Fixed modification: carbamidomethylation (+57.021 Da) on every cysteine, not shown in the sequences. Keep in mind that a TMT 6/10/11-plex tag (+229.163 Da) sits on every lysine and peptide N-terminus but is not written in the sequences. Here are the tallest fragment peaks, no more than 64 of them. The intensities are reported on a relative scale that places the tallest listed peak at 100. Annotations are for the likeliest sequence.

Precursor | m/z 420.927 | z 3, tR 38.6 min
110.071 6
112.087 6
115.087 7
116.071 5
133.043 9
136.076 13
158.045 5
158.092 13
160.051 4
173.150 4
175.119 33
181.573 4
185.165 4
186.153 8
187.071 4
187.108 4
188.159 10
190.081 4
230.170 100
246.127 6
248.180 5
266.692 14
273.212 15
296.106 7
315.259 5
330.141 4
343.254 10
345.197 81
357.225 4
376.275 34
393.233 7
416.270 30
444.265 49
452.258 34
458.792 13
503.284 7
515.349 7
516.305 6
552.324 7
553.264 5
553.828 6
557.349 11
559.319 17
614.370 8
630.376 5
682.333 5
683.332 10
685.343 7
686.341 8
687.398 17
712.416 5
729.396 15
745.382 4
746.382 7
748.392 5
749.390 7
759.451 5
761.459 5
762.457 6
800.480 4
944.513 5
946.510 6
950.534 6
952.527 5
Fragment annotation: [(112.087, "immonium R-NH3"), (230.170, "cleaved tag"), (266.692, "y2^2+"), (345.197, "b1"), (376.275, "y1"), (416.270, "a2"), (444.265, "b2"), (458.792, "y6^2+"), (515.349, "y2-NH3"), (557.349, "b3"), (614.370, "b4"), (630.376, "y3-NH3"), (687.398, "y4-NH3"), (729.396, "b5"), (800.480, "y5-NH3")]
Call: DVLGDRK, very strong
Intensity explained: 51%
Backbone bonds with an ion: 6 of 6

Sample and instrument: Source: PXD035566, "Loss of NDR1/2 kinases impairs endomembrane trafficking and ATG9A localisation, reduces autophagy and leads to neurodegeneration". The biological material was derived from Mus musculus. The sample: strain: C57BL/6J background; material: hippocampus; time: postnatal day 20; extract: total proteome (phospho-enrichment flow-through), high-pH reversed-phase fraction; tmt mix: 5 control and 5 Ndr1/2 double knockout hippocampi; fraction: high-pH fraction 4. The sample was digested using trypsin. Spectra were acquired by HCD fragmentation; the instrument was Orbitrap Eclipse.